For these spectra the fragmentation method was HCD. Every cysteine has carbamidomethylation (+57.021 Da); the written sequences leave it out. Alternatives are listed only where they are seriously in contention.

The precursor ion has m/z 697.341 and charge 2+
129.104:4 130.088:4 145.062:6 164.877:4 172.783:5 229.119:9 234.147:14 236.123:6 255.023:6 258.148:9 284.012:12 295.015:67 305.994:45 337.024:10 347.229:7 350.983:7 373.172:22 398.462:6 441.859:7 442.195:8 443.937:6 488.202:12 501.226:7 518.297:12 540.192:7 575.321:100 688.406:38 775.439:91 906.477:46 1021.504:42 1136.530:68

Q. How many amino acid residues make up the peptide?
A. It contains 14 residues.

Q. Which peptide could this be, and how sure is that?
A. SGLDDMSIGGNLSK (99%)

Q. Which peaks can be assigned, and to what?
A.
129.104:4[y1-H2O] 130.088:4[y1-NH3] 145.062:6[b2] 164.877:4[none] 172.783:5[none] 229.119:9[int LD] 234.147:14[y2] 236.123:6[none] 255.023:6[none] 258.148:9[b3] 284.012:12[none] 295.015:67[none] 305.994:45[none] 337.024:10[none] 347.229:7[y3] 350.983:7[none] 373.172:22[b4] 398.462:6[none] 441.859:7[none] 442.195:8[none] 443.937:6[none] 488.202:12[b5] 501.226:7[none] 518.297:12[y5] 540.192:7[none] 575.321:100[y6] 688.406:38[y7] 775.439:91[y8] 906.477:46[y9] 1021.504:42[y10] 1136.530:68[y11]

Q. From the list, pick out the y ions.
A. y2, y3, y5, y6, y7, y8, y9, y10 and y11.

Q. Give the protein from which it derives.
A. Dual specificity protein phosphatase CDC14A (CDC14A, Q9UNH5), residues 357 to 370.

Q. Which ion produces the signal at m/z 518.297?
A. The annotation at m/z 518.297 is y5, which stands for the last 5 residues (GNLSK), charge 1+.

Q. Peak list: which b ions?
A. b2, b3, b4 and b5.